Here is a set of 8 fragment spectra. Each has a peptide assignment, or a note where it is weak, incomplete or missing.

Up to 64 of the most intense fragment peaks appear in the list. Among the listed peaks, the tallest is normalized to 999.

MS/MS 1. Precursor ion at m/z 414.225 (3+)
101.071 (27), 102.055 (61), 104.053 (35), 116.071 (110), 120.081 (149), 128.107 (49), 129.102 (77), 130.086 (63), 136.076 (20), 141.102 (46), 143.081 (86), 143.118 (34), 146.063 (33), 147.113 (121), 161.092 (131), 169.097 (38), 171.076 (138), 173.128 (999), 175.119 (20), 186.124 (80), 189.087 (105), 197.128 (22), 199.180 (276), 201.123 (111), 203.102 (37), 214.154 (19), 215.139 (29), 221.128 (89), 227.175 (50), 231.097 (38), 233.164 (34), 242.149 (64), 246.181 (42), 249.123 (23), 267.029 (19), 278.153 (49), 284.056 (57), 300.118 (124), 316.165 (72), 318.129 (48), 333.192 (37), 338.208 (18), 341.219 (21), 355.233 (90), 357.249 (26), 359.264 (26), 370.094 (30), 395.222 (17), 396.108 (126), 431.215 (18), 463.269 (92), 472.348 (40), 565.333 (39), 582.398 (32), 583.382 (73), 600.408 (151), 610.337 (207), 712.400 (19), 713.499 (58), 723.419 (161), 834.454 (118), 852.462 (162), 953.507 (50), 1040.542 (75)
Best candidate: SLSTEIFK(+57.02)MK, long shot or SLSTELFK(+57.02)MK, long shot
Leucine and isoleucine cannot be told apart here.
Labelled peaks, assuming the first: 102.055 -> immonium E, 104.053 -> immonium M, 120.081 -> immonium F, 129.102 -> y1-18, 130.086 -> y1-17, 147.113 -> y1, 161.092 -> ST-28 internal, 171.076 -> ST-18 internal, 173.128 -> a2, 189.087 -> ST internal, 201.123 -> b2, 203.102 -> TE-28 internal, 231.097 -> TE internal, 278.153 -> y2, 300.118 -> STE-18 internal, 318.129 -> STE internal, 333.192 -> FK(+57.02) internal, 431.215 -> LSTE internal, 463.269 -> y3, 610.337 -> y4, 723.419 -> y5, 834.454 -> y6-18, 852.462 -> y6, 953.507 -> y7, 1040.542 -> y8

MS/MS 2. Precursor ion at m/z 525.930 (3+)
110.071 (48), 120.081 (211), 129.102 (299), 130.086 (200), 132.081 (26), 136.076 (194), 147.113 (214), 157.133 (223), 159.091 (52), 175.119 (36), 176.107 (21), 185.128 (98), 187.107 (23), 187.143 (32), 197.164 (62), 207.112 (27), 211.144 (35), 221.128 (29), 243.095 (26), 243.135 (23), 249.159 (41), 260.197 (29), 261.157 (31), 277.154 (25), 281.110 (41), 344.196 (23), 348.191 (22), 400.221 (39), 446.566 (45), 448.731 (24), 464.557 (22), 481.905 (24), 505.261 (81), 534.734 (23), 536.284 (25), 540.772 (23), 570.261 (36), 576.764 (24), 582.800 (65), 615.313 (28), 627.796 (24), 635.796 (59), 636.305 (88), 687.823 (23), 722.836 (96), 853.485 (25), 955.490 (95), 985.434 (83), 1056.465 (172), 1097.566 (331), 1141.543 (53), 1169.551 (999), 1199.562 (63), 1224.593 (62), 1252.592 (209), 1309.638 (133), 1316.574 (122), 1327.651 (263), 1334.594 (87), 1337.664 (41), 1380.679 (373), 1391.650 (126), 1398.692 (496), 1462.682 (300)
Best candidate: not identified

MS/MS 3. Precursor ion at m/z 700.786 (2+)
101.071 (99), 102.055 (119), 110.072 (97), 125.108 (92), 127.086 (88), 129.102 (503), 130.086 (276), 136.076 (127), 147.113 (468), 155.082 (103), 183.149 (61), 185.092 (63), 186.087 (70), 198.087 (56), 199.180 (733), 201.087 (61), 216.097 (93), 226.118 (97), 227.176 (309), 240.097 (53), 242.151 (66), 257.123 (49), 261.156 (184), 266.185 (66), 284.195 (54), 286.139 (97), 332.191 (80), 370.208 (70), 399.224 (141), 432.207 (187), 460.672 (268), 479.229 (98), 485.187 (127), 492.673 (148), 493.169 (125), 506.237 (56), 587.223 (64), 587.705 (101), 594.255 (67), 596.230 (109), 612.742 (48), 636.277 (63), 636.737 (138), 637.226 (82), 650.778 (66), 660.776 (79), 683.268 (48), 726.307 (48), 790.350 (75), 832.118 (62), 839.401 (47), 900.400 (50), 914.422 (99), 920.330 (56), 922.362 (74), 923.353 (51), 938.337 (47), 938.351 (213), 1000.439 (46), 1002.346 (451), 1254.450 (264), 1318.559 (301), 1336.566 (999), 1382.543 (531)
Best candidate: ILGDPSADDM(+15.99)ANK, carrying a calcium ion in place of two protons (+37.947 Da) at an undetermined site, very likely
Organism: Danio rerio
Labelled peaks: 129.102 -> y1-18, 130.086 -> y1-17, 147.113 -> y1, 199.180 -> a2, 227.176 -> b2, 261.156 -> y2, 266.185 -> b3-18, 284.195 -> b3, 286.139 -> LGD internal, 332.191 -> y3, 399.224 -> b4, 479.229 -> y4, 492.673 -> y9-18^2, 493.169 -> y9-17^2, 587.705 -> y11^2, 594.255 -> y5, 938.351 -> y9-64, 1002.346 -> y9, 1254.450 -> b12

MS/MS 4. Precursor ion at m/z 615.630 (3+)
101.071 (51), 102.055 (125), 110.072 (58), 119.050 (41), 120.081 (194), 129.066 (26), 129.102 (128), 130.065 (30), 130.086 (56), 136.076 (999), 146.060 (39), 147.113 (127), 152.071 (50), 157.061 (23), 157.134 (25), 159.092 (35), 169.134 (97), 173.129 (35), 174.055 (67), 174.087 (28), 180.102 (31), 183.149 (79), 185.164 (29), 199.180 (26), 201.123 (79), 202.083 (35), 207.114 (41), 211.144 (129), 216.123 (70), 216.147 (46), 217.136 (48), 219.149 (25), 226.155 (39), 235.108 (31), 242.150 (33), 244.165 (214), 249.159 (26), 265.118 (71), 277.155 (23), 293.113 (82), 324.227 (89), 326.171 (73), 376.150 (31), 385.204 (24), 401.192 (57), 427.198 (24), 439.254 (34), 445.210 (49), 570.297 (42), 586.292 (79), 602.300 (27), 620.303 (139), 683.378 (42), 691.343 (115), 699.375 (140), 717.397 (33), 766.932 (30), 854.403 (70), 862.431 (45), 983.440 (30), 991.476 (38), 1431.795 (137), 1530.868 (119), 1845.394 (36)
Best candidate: LM(+15.99)DPLLYEYAGTW(+31.99)PK, likely or LMDP(+15.99)LLYEYAGTW(+31.99)PK, long shot
The doubt is over which residue is modified.
Labelled peaks, assuming the first: 101.071 -> AG-28 internal, 102.055 -> immonium E, 129.066 -> AG internal, 129.102 -> y1-18, 130.086 -> y1-17, 136.076 -> immonium Y, 147.113 -> y1, 159.092 -> immonium W, 183.149 -> PL-28 internal, 207.114 -> YA-28 internal, 211.144 -> PL internal, 226.155 -> y2-18, 235.108 -> YA internal, 244.165 -> y2, 249.159 -> LY-28 internal, 265.118 -> YE-28 internal, 277.155 -> LY internal, 293.113 -> YE internal, 324.227 -> PLL internal, 326.171 -> DPL internal, 376.150 -> b3, 439.254 -> DPLL internal, 445.210 -> y3-17, 586.292 -> b5, 602.300 -> y5-18, 620.303 -> y5, 691.343 -> y6, 699.375 -> b6, 854.403 -> y7, 862.431 -> b7, 983.440 -> y8, 991.476 -> b8

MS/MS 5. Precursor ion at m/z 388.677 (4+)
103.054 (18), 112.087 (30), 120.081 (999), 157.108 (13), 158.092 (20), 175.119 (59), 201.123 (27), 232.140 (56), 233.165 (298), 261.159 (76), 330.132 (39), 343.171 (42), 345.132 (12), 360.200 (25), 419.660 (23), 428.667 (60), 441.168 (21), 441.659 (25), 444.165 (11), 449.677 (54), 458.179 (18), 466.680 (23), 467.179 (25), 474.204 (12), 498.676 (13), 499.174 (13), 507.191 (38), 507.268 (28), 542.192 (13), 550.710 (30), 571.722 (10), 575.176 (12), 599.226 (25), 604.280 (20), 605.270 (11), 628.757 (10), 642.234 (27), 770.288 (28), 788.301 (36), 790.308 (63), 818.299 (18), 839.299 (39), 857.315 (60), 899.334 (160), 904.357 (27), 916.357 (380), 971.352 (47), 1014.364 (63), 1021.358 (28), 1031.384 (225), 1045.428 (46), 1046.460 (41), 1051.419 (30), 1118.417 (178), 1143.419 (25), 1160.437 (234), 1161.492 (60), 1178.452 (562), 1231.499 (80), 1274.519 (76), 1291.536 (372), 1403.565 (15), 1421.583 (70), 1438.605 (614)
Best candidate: IFLFDQENFQGR with a calcium ion in place of two protons (+37.947 Da) (unlocalised), very likely
Organism: Danio rerio
Labelled peaks: 112.087 -> immonium R-17, 120.081 -> immonium F, 157.108 -> y1-18, 158.092 -> y1-17, 175.119 -> y1, 232.140 -> y2, 233.165 -> a2, 261.159 -> b2, 343.171 -> y3-17, 360.200 -> y3, 449.677 -> y7-18^2, 507.191 -> y8-18^2, 507.268 -> y4, 604.280 -> y5-17, 770.288 -> y6-18, 788.301 -> y6, 899.334 -> y7-17, 916.357 -> y7, 1014.364 -> y8-17, 1031.384 -> y8, 1045.428 -> b8, 1160.437 -> y9-18, 1178.452 -> y9, 1274.519 -> y10-17, 1291.536 -> y10, 1421.583 -> y11-17, 1438.605 -> y11

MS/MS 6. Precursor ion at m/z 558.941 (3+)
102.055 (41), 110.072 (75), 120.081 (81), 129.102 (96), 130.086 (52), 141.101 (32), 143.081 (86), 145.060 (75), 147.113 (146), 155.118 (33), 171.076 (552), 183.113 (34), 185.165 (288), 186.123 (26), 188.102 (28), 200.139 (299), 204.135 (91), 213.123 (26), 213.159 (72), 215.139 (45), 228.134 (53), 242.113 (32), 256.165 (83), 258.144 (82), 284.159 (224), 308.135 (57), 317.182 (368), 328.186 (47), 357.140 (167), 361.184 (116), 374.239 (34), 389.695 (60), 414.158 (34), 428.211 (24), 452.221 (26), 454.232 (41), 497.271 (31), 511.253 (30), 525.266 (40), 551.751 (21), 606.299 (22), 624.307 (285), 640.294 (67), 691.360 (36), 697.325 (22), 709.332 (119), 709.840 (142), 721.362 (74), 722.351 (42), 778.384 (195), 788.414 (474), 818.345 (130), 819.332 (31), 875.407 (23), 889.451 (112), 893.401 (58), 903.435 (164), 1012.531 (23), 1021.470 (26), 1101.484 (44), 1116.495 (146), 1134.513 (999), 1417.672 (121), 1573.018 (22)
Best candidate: SGLP(+15.99)GLP(+15.99)GADGPP(+15.99)GHP(+15.99)GK, likely
Labelled peaks: 110.072 -> immonium H, 129.102 -> y1-18, 130.086 -> y1-17, 143.081 -> P(+15.99)G-28 internal, 145.060 -> b2, 147.113 -> y1, 171.076 -> P(+15.99)G internal, 186.123 -> y2-18, 204.135 -> y2, 242.113 -> P(+15.99)GA internal, 258.144 -> b3, 284.159 -> GLP(+15.99) internal, 308.135 -> P(+15.99)GH internal, 317.182 -> y3, 357.140 -> P(+15.99)GAD internal, 361.184 -> y7^2, 389.695 -> y8^2, 414.158 -> P(+15.99)GADG internal, 428.211 -> b5, 454.232 -> P(+15.99)GLP(+15.99)G internal, 525.266 -> P(+15.99)GLP(+15.99)GA internal, 624.307 -> y6, 709.332 -> y15^2, 709.840 -> y15^2+i, 721.362 -> y7, 778.384 -> y8, 875.407 -> y9-18, 893.401 -> y9, 1021.470 -> y11, 1116.495 -> y12-18, 1134.513 -> y12, 1417.672 -> y15

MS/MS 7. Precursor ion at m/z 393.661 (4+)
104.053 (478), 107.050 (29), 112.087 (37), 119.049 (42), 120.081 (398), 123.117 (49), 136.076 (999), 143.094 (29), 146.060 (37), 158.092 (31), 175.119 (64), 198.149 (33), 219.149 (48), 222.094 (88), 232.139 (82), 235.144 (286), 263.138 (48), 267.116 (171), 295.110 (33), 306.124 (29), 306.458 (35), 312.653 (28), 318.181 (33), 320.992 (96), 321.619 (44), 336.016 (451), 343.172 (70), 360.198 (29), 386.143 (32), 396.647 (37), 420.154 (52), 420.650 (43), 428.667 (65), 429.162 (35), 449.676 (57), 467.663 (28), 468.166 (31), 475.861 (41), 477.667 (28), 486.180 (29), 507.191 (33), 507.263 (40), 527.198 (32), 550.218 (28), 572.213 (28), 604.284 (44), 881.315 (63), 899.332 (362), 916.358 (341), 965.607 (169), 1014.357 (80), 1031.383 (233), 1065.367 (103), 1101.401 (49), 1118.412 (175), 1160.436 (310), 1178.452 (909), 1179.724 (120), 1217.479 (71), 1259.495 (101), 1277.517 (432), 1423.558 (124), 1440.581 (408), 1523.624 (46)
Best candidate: MYVFDQENFQGR plus a calcium ion in place of two protons (+37.947 Da), site not determined, very likely
Labelled peaks: 104.053 -> immonium M, 112.087 -> immonium R-17, 120.081 -> immonium F, 136.076 -> immonium Y, 158.092 -> y1-17, 175.119 -> y1, 232.139 -> y2, 235.144 -> YV-28 internal, 263.138 -> YV internal, 267.116 -> a2, 295.110 -> b2, 343.172 -> y3-17, 360.198 -> y3, 386.143 -> y6-17^2, 449.676 -> y7-18^2, 507.191 -> y8-18^2, 507.263 -> y4, 604.284 -> y5-17, 899.332 -> y7-17, 916.358 -> y7, 1014.357 -> y8-17, 1031.383 -> y8, 1065.367 -> b8, 1160.436 -> y9-18, 1178.452 -> y9, 1277.517 -> y10, 1423.558 -> y11-17, 1440.581 -> y11

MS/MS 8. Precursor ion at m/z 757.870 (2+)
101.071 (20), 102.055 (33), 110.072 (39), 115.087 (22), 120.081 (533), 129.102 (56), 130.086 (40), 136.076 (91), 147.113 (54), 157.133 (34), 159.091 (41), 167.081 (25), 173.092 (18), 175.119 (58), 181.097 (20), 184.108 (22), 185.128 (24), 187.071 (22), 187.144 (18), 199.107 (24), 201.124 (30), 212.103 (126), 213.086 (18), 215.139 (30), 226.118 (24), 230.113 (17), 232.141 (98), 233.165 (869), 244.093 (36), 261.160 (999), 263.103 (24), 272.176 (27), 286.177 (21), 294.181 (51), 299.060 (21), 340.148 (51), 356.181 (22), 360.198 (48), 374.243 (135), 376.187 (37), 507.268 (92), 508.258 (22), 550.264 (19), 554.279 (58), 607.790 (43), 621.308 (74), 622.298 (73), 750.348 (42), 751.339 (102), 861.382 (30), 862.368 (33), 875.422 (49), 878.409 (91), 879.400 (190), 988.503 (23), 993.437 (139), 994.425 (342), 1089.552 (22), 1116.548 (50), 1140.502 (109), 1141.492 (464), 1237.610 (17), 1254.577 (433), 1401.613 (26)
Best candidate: IFLFDQEN(+0.98)FQGR, very likely or IFLFDQ(+0.98)ENFQGR, long shot
The doubt is over which residue is modified.
Matched intensity: 73%; Organism: Danio rerio
Labelled peaks, assuming the first: 101.071 -> immonium Q, 102.055 -> immonium E, 120.081 -> immonium F, 175.119 -> y1, 232.141 -> y2, 233.165 -> a2, 244.093 -> DQ internal, 261.160 -> b2, 263.103 -> FD internal, 360.198 -> y3, 374.243 -> b3, 376.187 -> LFD internal, 507.268 -> y4, 622.298 -> y5, 751.339 -> y6, 861.382 -> y7-18, 862.368 -> y7-17, 875.422 -> b7-18, 879.400 -> y7, 994.425 -> y8, 1141.492 -> y9, 1254.577 -> y10

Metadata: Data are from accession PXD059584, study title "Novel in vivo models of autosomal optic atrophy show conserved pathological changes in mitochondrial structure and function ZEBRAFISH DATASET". In terms of species, the sample is from Danio rerio. Digest: trypsin. Acquired on Q Exactive. The software merged each recognised isotope cluster into one peak at charge 1.